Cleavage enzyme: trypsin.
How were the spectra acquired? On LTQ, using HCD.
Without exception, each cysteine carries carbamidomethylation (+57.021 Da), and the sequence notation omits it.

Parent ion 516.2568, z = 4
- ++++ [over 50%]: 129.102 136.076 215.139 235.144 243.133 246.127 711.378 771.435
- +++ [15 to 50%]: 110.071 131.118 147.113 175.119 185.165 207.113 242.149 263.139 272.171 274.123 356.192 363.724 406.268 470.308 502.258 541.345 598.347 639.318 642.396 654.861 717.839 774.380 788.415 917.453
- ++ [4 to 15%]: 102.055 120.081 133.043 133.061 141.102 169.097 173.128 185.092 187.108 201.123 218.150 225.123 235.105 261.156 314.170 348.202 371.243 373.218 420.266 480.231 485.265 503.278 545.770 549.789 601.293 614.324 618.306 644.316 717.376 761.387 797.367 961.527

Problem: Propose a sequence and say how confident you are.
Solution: LQCILSEQSHQVHETPR
Confidence: almost certain, 99%

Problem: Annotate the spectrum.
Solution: 717.839 = y12^2; 356.192 = y3-NH3; 774.380 = y13^2; 110.071 = imm. H; 175.119 = y1; 242.149 = b2; 272.171 = y2; 502.258 = y4; 639.318 = y5; 225.123 = b2-NH3; 102.055 = imm. E; 133.043 = imm. C(cam); 373.218 = y3; 601.293 = y10-NH3^2; 545.770 = y9^2

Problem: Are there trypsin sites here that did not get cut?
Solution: Missed sites: 0.

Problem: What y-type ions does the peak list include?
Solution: y1, y2, y3, y4, y5, y9, y12 and y13.